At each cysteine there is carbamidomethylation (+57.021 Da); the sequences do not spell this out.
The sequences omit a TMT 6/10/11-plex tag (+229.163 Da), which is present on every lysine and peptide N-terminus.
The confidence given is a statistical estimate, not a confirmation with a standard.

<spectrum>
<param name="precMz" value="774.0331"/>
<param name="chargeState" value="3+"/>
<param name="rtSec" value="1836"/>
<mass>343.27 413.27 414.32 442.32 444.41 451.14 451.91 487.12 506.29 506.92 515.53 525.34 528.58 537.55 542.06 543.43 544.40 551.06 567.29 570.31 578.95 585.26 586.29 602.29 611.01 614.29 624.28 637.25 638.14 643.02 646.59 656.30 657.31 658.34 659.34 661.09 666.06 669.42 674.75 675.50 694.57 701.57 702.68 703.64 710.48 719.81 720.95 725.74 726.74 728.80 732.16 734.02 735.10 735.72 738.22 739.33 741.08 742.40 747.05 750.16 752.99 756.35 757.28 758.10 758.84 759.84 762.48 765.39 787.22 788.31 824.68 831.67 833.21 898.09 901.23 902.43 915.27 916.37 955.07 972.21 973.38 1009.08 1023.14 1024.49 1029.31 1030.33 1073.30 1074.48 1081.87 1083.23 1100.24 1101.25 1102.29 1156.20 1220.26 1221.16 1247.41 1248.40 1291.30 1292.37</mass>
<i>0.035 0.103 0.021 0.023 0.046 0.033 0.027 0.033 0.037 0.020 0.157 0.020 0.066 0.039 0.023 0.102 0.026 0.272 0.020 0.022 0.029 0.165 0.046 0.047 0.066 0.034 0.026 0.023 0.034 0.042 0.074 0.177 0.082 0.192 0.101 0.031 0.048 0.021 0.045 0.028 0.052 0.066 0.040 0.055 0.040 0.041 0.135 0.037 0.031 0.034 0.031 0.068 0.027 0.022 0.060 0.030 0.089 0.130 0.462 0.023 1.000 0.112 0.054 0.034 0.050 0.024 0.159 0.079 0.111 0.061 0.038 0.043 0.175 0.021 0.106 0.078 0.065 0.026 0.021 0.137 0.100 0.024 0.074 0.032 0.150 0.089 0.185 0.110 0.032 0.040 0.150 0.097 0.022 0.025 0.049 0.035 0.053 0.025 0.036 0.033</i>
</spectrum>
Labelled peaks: y3 +HTR at 413.27 | y5 +GD at 585.26 | y6 +A at 656.30 | y7 +M at 787.22 | y8 +Q at 915.27 | y9 +G at 972.21 | b1 +L at 343.27 | b3 +TV at 543.43 | b4 +D at 658.34 | b6 +DQ at 901.23 | b7 +Q at 1029.31 | b8 +A at 1100.24 | b9 +M[+15.9949] at 1247.41 | b13++ at 833.21 | y10 or b18++ at 1073.30 | y3 13C at 414.32 | b3 13C at 544.40 | y5 13C at 586.29 | y6 13C at 657.31 | b4 13C at 659.34 | y7 13C at 788.31 | b6 13C at 902.43 | y8 13C at 916.37 | y9 13C at 973.38 | b7 13C at 1030.33 | b8 13C at 1101.25 | b9 13C at 1248.40
Top hit: LTVDDQQAM[+15.9949]TGQMAGDHTR [99%]
Modified residues: oxidation on M9; Chemical formula: C90[13C]4H155N28[15N]O35S2; Mass error: -0.5 ppm; Explained intensity: 35%; Bond coverage: 13 of 18; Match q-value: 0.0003; Observed mass: 2319.077 Da; Order not shown by the fragments: T2-V3, D5-Q6, G15-D16, H17-R19

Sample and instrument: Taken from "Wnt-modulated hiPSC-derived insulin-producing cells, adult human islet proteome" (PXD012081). Derived from Homo sapiens. Experimental condition: run type: fraction series; material: hiPSC-derived pancreatic endocrine cells and adult pancreatic islets (mixed in TMT pool); extract: basic pH reversed-phase peptide fraction. The enzyme used for digestion was trypsin. Run on Orbitrap Fusion, fragmented with CID. The fragment scans are low resolution (about ±0.5 m/z).